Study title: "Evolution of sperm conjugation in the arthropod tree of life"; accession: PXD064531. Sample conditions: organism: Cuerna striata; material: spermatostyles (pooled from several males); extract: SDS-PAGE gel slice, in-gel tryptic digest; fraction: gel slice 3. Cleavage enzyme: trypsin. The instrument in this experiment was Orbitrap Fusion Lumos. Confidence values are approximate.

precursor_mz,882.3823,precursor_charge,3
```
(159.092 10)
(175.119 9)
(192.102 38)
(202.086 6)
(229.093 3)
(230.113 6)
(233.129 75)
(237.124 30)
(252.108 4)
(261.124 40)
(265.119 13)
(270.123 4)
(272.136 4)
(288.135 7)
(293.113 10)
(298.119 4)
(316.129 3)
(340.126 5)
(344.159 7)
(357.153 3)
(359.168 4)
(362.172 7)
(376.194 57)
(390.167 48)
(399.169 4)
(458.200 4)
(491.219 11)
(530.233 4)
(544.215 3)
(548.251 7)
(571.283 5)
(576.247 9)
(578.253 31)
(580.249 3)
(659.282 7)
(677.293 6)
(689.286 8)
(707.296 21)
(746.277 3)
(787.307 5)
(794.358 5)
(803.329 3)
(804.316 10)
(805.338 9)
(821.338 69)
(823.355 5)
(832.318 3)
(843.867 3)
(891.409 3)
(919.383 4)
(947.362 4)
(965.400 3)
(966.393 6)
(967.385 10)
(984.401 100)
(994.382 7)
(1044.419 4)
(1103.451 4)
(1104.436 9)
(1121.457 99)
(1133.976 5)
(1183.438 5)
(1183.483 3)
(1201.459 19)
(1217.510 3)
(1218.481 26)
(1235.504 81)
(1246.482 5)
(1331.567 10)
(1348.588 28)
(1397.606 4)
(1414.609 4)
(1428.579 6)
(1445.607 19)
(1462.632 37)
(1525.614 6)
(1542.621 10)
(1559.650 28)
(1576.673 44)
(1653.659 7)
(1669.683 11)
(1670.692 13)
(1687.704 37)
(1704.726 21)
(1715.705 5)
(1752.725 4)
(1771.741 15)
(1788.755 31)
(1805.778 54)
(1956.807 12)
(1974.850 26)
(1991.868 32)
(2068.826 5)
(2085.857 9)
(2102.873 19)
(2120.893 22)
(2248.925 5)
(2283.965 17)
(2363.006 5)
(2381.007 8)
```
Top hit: YTPYEWTQNNLNHYNESDSNR
Certainty: 99%
Modified residues: none
Monoisotopic mass: 2644.1215 Da
Explained intensity: 80%
Bond coverage: 18 of 20
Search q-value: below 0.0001
Protein match: Tektin (g.23911, A0A1B6GN08)
Precursor neutral mass: 2644.125 Da
Residues whose order the peaks leave open: Y1-T2, S19-N20
Identified fragments:
imm(W)	159.092
y1	175.119
internal NN	229.093
internal TQ	230.113
internal PY-CO	233.129
a2	237.124
internal NH	252.108
internal PY	261.124
b2	265.119
internal WT-H2O	270.123
y2-NH3	272.136
internal WT	288.135
internal YE	293.113
internal EW-H2O	298.119
internal EW	316.129
b3-H2O	344.159
internal QNN	357.153
y3-NH3	359.168
b3	362.172
y3	376.194
internal PYE	390.167
internal TQNN	458.200
y4	491.219
internal WTQN	530.233
internal HYNE	544.215
internal PYEW	576.247
y5	578.253
internal PYEWT	677.293
y6-H2O	689.286
y6	707.296
y7-H2O	803.329
y7-NH3	804.316
y7	821.338
y14-H2O^2+	843.867
y8-H2O	966.393
y8	984.401
y9-H2O	1103.451
y9-NH3	1104.436
y9	1121.457
y18-NH3^2+	1133.976
y10-NH3	1218.481
y10	1235.504
y11-NH3	1331.567
y11	1348.588
y12-NH3	1445.607
y12	1462.632
y13-NH3	1559.650
y13	1576.673
y14-NH3	1687.704
y14	1704.726
y15-NH3	1788.755
y15	1805.778
y16	1991.868
y17-H2O	2102.873
y17	2120.893
y18	2283.965
y19-H2O	2363.006
y19	2381.007